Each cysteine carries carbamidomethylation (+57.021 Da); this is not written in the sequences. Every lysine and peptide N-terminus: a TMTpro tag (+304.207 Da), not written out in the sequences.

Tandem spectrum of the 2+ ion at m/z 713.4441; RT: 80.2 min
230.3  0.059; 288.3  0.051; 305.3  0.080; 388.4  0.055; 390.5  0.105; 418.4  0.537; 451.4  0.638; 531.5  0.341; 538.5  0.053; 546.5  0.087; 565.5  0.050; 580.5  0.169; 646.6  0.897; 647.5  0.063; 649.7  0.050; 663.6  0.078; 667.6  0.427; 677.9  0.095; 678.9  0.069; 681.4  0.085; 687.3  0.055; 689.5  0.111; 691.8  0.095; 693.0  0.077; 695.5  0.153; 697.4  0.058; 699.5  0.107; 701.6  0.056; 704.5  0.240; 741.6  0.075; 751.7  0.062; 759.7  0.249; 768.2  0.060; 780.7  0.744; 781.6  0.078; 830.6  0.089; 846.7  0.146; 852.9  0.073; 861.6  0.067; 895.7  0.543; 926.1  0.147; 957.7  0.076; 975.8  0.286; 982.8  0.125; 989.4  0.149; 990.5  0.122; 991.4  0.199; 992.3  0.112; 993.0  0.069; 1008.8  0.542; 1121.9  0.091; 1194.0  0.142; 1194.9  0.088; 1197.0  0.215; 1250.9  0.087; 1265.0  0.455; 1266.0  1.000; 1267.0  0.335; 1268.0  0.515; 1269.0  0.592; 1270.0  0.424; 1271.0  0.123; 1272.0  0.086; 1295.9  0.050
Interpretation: LIDISEK - 80%; or LIDLSEK - 10%; or ILDLSEK - 10%
Explained peaks (first sequence):
390.5 → a1
418.4 → b1
451.4 → y1
531.5 → b2
580.5 → y2
646.6 → b3
647.5 → b3 13C
667.6 → y3
704.5 → p-H2O++
741.6 → b4-H2O
759.7 → b4
780.7 → y4
781.6 → y4 13C
846.7 → b5
895.7 → y5
957.7 → b6-H2O
975.8 → b6
1008.8 → y6

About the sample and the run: Organism of origin: Homo sapiens. Experimental condition: strain: HEK293T; material: cell lysate, soluble fraction after heating; treatment: thermal gradient 42-62 °C (PISA). Enzyme: trypsin. Instrument = Orbitrap Eclipse; fragmentation = CID. Fragments were measured at unit resolution, so match them within 0.5 m/z.